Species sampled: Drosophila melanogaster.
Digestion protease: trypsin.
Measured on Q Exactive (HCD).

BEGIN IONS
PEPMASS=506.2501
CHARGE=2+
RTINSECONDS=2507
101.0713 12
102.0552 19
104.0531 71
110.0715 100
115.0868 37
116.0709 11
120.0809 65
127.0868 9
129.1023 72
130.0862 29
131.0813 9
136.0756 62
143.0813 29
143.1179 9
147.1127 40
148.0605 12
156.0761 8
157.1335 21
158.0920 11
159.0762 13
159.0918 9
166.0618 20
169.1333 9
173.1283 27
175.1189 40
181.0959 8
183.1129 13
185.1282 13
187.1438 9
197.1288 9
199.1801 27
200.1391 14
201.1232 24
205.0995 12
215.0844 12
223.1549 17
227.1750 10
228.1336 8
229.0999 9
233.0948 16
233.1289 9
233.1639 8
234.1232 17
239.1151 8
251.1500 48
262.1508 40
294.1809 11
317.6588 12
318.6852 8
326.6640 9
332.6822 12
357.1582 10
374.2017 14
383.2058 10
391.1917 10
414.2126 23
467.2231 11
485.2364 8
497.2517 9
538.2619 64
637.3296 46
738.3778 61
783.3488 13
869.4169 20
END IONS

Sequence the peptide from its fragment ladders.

Precursor m/z 506.2501, charge 2+, neutral mass 1010.486 Da.

y-ion series, C-terminus onward, starting at 19.018 (water plus a proton):
y1 175.1189: +156.1011 = R
y2 262.1508: +87.0319 = S
y3 391.1917: +129.0409 = E
y4 538.2619: +147.0702 = F
y5 637.3296: +99.0677 = V
y6 738.3778: +101.0482 = T
y7 869.4169: +131.0391 = M
Final y -> MH+: 142.08 = tentatively A + A

Combined: <142.08>MTVFESR. These steps give only the mass of each gap.

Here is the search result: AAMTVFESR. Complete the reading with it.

The gap of 142.08 is AA, calculated 142.074.
Its calculated mass is 1010.486 Da, and the precursor gives 1010.486.

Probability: 99%
Fragment ions:
  175.12 y1
  262.15 y2
  391.19 y3
  538.26 y4
  637.33 y5
  738.38 y6
  869.42 y7
  143.08 b2
  158.09 y1-NH3
  357.16 b4-H2O
  115.09 a2
  102.06 E immonium
  104.05 M immonium
  120.08 F immonium